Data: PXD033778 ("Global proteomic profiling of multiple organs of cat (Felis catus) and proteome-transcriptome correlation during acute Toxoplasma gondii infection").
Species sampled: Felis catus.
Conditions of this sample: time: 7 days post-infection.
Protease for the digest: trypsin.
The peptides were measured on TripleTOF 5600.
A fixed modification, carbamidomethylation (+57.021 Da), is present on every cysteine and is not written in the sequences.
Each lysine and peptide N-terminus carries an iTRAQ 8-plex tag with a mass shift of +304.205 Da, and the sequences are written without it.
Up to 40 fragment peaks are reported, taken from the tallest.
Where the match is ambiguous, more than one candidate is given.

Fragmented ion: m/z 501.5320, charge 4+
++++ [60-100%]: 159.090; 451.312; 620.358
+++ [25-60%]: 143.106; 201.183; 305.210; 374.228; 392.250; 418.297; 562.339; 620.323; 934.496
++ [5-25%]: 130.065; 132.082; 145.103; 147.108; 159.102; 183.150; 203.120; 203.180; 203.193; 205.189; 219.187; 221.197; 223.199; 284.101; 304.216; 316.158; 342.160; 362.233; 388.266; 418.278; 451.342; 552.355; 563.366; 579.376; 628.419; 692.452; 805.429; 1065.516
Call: SLDWQMVFLQK, 0.99
Modified residues: only the fixed ones | Molecular formula: C79[13C]14H147N21[15N]2O23S | Error: -9.1 ppm | Intensity explained: 43% | Bonds covered: 7 of 10 | Protein: G protein-coupled receptor kinase (GRK2, A0ABI7YKR1) | Taxon: Felis catus | Order not shown by the fragments: L2-D3, W4-Q5, V7-F8
Explained peaks: y1 = 451.312, y2 = 579.376, y3 = 692.452, b1 = 392.250, b3 = 620.358, b5 = 934.496, b6 = 1065.516, y2-NH3 = 562.339, imm(W) = 159.090, intact tag = 305.210